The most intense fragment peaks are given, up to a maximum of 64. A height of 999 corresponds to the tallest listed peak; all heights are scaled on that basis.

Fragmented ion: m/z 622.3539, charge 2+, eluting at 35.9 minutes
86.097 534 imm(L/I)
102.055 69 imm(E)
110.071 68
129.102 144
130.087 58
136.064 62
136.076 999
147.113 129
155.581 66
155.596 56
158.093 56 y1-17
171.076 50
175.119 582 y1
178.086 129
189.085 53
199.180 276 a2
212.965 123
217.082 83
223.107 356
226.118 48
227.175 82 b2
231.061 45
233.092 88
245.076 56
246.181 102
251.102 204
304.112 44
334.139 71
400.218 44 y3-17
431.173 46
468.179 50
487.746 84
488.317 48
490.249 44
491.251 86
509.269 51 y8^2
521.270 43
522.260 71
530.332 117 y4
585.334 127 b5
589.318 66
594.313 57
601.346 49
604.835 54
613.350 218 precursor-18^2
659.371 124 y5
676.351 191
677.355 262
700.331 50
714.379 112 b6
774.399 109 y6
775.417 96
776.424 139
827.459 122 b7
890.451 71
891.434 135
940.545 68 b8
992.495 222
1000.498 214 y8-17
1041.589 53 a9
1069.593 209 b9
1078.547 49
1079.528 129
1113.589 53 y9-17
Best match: IISRDEILER
Assignment confidence: 99%
Calculated monoisotopic mass: 1242.6932 Da | Precursor mass error: +0.0 ppm | Share of listed intensity explained: 39% | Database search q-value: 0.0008 | From protein: Peroxisomal bifunctional enzyme (EHHADH, A0AAA9SND8) | Protein's organism: Bos taurus | Neutral mass: 1242.693 Da | Order taken from the database: S3-R4
Likely interfering peptide: YSTDVSVDEVK, 2+, precursor 621.30. Ions: y1 147.113, y2 246.181, b2 251.102, y4 490.249, y5 589.318, y6 676.351, y7 775.417, y8 890.451

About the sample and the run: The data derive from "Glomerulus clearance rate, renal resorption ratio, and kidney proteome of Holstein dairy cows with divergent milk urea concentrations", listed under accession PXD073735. Sampled organism(s): Bos taurus. The sample: strain: German Holstein; material: kidney cortex and medulla; medium: total mixed ration, 15% crude protein. The enzyme used for digestion was trypsin. MS instrument: Q Exactive HF.